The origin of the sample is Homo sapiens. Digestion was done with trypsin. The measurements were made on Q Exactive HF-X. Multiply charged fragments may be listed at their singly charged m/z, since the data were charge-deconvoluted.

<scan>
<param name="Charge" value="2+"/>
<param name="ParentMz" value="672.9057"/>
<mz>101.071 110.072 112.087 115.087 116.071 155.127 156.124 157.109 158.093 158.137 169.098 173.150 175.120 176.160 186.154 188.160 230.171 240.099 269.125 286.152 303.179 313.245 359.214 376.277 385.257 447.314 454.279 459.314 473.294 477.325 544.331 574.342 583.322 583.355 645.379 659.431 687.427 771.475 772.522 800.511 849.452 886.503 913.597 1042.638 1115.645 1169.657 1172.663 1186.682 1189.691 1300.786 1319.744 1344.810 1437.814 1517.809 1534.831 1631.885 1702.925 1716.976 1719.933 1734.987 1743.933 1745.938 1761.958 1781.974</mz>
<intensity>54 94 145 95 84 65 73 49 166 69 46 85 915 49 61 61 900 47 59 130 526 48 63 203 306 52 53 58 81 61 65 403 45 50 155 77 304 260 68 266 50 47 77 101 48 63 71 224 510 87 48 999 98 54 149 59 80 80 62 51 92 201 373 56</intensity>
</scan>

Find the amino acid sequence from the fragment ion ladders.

The 2+ precursor ion, m/z 672.9057, has neutral mass 1343.797 Da.

Reading from the C-terminal end, the y series starts at water plus a proton (19.018):
y1 175.120: +156.102 = R
y2 303.179: +128.059 = Q
y ion 771.475: +468.296 = an unresolved gap
y ion 886.503: +115.028 = D
What is left from the last y ion to MH+: 458.30 = a mass that would fit K(+229.16) + T

In the b series, reading runs from the N-terminus and begins at a proton (1.007):
b2 459.314: +458.307 = a mass that would fit K(+229.16) + T
b3 574.342: +115.028 = D
b4 687.427: +113.085 = L/I
b5 800.511: +113.084 = L/I
b6 913.597: +113.086 = L/I
b7 1042.638: +129.041 = E
Last b -> MH+ - H2O (whole peptide): 284.16 = a mass that would fit Q + R

Sequence with mass gaps: {458.307}DLLLEQR. L = Leu or Ile.

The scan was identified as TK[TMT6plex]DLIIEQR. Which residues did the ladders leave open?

The gap of 458.307 is TK[TMT6plex], calculated 458.306.
The whole peptide comes to 1343.798 Da, against 1343.797 measured.

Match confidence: 0.99
Ions assigned: 101.07 -> Imm-Q, 112.09 -> Imm-R-NH3, 157.11 -> y1-H2O, 158.09 -> y1-NH3, 175.12 -> y1, 230.17 -> cleaved tag, 286.15 -> y2-NH3, 303.18 -> y2, 459.31 -> b2, 574.34 -> b3, 659.43 -> a4, 687.43 -> b4, 771.48 -> y6, 800.51 -> b5, 886.50 -> y7, 913.60 -> b6, 1042.64 -> b7, 1344.81 -> precursor